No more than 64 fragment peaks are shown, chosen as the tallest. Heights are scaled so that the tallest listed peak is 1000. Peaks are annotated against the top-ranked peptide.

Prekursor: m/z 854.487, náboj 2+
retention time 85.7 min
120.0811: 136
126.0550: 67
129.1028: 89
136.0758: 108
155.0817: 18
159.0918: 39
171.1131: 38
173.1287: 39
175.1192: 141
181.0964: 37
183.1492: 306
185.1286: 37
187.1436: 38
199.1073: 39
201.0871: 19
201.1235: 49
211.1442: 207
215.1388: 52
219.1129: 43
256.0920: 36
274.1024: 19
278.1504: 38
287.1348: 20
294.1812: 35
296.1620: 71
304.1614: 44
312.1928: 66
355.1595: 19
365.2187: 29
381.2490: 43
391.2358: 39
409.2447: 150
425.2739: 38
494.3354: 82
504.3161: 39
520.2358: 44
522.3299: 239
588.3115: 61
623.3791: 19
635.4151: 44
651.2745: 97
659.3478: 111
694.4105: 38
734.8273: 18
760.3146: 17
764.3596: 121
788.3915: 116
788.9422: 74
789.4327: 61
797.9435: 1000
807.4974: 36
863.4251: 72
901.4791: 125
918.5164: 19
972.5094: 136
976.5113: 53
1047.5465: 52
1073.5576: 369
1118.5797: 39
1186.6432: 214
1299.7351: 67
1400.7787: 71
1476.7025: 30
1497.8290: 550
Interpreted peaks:
y1 +R 175.1192
y2 +E 304.1614
y5 +GQV 588.3115
y6 +A 659.3478
y7 +E 788.3915
y8 +L 901.4791
y9 +A 972.5094
y10 +T 1073.5576
y11 +I 1186.6432
y12 +L 1299.7351
y13 +T 1400.7787
y14 +P 1497.8290
y15^2 +P 797.9435
b2 +IP 211.1442
b4 +PT 409.2447
b5 +L 522.3299
b6 +I 635.4151
b8 +TA 807.4974
y2-NH3 287.1348
y15-H2O^2 788.9422
y15-NH3^2 789.4327
b4-H2O 391.2358
b5-H2O 504.3161
a2 183.1492
a4 381.2490
a5 494.3354
internal PT-CO 171.1131
internal PT-H2O 181.0964
internal AL 185.1286
internal TL-CO 187.1436
internal PT 199.1073
internal EA 201.0871
internal TL 215.1388
internal PPT-H2O 278.1504
internal PTL-H2O 294.1812
internal PPT 296.1620
internal PTL 312.1928
internal PTLI 425.2739
internal PPTLIT 623.3791
Top candidate: IPPTLITALEAGQVER [0.99]
Modified residues: none | Formula: C76H130N20O24 | Calculated mass: 1706.9567 Da | Intensity explained: 79% | Bonds covered: 13 of 15 | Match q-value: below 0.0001

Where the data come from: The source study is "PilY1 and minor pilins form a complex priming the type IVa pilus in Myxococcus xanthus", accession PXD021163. Material from Myxococcus xanthus DK 1622 was analysed. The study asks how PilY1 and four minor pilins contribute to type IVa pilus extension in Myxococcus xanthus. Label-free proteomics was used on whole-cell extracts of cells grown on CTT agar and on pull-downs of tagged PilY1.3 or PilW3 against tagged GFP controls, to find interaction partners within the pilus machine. Recorded for this sample: strain: DK1622 derivative. Enzyme: trypsin. Analysis was carried out on Q Exactive.